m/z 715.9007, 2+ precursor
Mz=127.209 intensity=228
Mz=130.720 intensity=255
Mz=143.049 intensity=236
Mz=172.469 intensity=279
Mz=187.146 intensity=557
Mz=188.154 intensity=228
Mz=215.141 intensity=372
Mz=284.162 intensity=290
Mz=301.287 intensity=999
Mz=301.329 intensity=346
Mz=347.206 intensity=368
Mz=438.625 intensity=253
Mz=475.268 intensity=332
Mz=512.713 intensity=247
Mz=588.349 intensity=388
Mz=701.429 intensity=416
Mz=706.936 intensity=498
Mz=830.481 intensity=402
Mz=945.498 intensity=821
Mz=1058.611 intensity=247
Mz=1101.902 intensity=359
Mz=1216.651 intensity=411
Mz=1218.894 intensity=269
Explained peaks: y8+ = 945.498 | a2+ = 187.146 | y6+ = 701.429 | y11+ = 1216.651 | y7+ = 830.481 | y5+ = 588.349 | b2+ = 215.141 | y3+ = 347.206 | y4+ = 475.268 | b3-H2O+ = 284.162 | y9+ = 1058.611
Peptide candidates:
1) LTSALDELLQATR (0.99)
Mods: none
Calculated monoisotopic mass: 1429.7777 Da
Intensity explained: 52%
Backbone bonds with an ion: 8 of 12
Source protein: Pentraxin-related protein PTX3 (PTX3, P26022)
Protein positions: 113-125
Protein's organism: Homo sapiens

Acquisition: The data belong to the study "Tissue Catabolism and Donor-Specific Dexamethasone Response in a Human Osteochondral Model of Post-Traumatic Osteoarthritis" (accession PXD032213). Sample source (organism): Homo sapiens. Sample conditions: material: explant culture medium; clinical group: normal (Collins grade 0-1); treatment: mechanical injury + TNF-alpha/IL-6/sIL-6R; dose: 60% strain impact; 25 ng/mL TNF-alpha + 50 ng/mL IL-6 + 250 ng/mL sIL-6R; time: pooled medium days 3-21; medium: low-glucose phenol red-free DMEM. Digest: trypsin. Spectra from Q Exactive HF-X, fragmentation method HCD.